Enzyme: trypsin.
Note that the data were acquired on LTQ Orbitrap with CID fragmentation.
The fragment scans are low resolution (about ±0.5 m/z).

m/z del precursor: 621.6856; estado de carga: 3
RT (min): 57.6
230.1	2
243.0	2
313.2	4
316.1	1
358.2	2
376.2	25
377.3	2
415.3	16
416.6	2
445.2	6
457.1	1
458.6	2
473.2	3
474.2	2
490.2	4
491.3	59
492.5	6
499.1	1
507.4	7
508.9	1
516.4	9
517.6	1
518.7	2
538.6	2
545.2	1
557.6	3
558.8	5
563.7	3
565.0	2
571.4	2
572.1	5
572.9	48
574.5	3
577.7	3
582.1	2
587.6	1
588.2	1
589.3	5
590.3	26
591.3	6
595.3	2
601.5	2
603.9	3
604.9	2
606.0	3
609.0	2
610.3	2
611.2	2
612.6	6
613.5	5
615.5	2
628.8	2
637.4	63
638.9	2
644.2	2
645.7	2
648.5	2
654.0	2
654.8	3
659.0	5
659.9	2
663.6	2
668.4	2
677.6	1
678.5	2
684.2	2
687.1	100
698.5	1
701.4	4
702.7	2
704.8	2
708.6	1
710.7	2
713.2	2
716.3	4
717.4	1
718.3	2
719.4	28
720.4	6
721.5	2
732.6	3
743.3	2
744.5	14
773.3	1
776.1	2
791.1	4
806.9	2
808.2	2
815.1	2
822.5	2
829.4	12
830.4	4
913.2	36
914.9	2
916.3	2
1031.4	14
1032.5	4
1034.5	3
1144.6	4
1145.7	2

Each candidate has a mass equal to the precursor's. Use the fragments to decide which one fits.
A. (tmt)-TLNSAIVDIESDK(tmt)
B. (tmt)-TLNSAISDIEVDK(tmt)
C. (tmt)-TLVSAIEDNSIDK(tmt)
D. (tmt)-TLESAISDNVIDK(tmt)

Choice B, (tmt)-TLNSAISDIEVDK(tmt). How many b and y ions match? 11 for A, 18 for B, 6 for C and 7 for D.

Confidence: 0.99
Fragment ions:
376.2  y1
377.3  y1 isotope
415.3  b6++
473.2  y2-H2O
491.3  y2
492.5  y2 isotope
516.4  b8++
572.9  b9++
574.5  y8++
590.3  y3
591.3  y3 isotope
637.4  b10++
687.1  b11++
716.3  b5
717.4  b5 isotope
719.4  y4
720.4  y4 isotope
744.5  b12++
829.4  b6
830.4  b6 isotope
916.3  b7
1031.4  b8
1032.5  b8 isotope
1034.5  y7
1144.6  b9
1145.7  b9 isotope